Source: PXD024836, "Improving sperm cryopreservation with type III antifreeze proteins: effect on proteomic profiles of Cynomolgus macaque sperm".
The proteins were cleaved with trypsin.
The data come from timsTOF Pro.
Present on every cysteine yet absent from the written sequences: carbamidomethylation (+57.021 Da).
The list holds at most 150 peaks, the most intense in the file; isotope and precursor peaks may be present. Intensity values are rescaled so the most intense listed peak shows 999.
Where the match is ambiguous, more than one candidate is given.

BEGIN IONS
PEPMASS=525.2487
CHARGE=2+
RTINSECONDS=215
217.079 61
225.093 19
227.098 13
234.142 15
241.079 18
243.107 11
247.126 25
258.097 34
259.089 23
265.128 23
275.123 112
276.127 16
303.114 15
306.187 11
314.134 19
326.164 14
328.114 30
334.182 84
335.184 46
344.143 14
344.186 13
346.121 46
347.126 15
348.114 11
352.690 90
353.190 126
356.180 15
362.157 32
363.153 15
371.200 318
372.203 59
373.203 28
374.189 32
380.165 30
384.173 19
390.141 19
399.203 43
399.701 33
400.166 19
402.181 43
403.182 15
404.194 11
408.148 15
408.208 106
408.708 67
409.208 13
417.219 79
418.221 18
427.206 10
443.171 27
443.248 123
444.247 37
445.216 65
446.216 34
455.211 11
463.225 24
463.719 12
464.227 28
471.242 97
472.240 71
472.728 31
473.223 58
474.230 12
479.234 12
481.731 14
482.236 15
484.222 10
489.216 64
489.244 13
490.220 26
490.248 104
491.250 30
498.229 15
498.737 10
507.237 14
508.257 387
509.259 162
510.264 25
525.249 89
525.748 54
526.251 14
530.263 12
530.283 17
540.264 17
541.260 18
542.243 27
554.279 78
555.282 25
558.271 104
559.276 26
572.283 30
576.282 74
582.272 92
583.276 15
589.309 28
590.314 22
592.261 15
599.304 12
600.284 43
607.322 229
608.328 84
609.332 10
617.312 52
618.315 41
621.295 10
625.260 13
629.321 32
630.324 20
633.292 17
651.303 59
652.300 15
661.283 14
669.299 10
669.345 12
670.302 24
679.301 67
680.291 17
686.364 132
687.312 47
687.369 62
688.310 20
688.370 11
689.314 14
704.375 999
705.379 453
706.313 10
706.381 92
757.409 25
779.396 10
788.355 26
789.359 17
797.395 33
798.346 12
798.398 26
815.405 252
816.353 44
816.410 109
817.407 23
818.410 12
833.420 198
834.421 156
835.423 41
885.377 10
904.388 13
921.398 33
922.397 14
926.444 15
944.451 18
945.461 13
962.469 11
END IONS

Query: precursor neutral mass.
In daltons, 1048.483, from (m/z − 1.00728) × 2.

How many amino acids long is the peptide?
It contains 9 residues.

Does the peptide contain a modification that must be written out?
No, there is none to report.

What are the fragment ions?
234.142  y(2)+ +SK
371.200  y(3)+ +H
508.257  y(4)+ +H
607.322  y(5)+ +V
704.375  y(6)+ +P
352.690  y(6)++
833.420  y(7)+ +E
417.219  y(7)++
962.469  y(8)+ +E
481.731  y(8)++
217.079  b(2)+ +SE
346.121  b(3)+ +E
443.171  b(4)+ +P
542.243  b(5)+ +V
679.301  b(6)+ +H
816.353  b(7)+ +H
353.190  y(3)-H2O+
490.248  y(4)-H2O+
589.309  y(5)-H2O+
686.364  y(6)-H2O+
815.405  y(7)-H2O+
408.208  y(7)-H2O++
944.451  y(8)-H2O+
472.728  y(8)-H2O++
473.223  y(8)-NH3++
328.114  b(3)-H2O+
661.283  b(6)-H2O+
798.346  b(7)-H2O+
885.377  b(8)-H2O+
651.303  a(6)+
788.355  a(7)+
525.249  precursor++
225.093  int HS
241.079  int EE-H2O
247.126  int HH-CO
259.089  int EE
275.123  int HH
326.164  int EPV
334.182  int PVH
374.189  int VHH
455.211  int EEPV
463.225  int EPVH
471.242  int PVHH
558.271  int PVHHS
276.127  int HH M+1
347.126  b(3)+ M+1
372.203  y(3)+ M+1
373.203  y(3)+ M+2
408.708  y(7)-H2O++ M+1
409.208  y(7)-H2O++ M+2
482.236  y(8)++ M+1
491.250  y(4)-H2O+ M+1
509.259  y(4)+ M+1
510.264  y(4)+ M+2
525.748  precursor++ M+1
526.251  precursor++ M+2
559.276  int PVHHS M+1
590.314  y(5)-H2O+ M+1
608.328  y(5)+ M+1
609.332  y(5)+ M+2
652.300  a(6)+ M+1
687.369  y(6)-H2O+ M+1
688.370  y(6)-H2O+ M+2
705.379  y(6)+ M+1
706.381  y(6)+ M+2
789.359  a(7)+ M+1
816.410  y(7)-H2O+ M+1
817.407  y(7)-H2O+ M+2
818.410  y(7)-H2O+ M+3
834.421  y(7)+ M+1
835.423  y(7)+ M+2
945.461  y(8)-H2O+ M+1

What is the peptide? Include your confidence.
SEEPVHHSK [99%]

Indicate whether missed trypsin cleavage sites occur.
None.

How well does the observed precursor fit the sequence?
Taking 525.2542 as the calculated m/z, the error equals -10.4 ppm.

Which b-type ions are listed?
b2, b3, b4, b5, b6 and b7.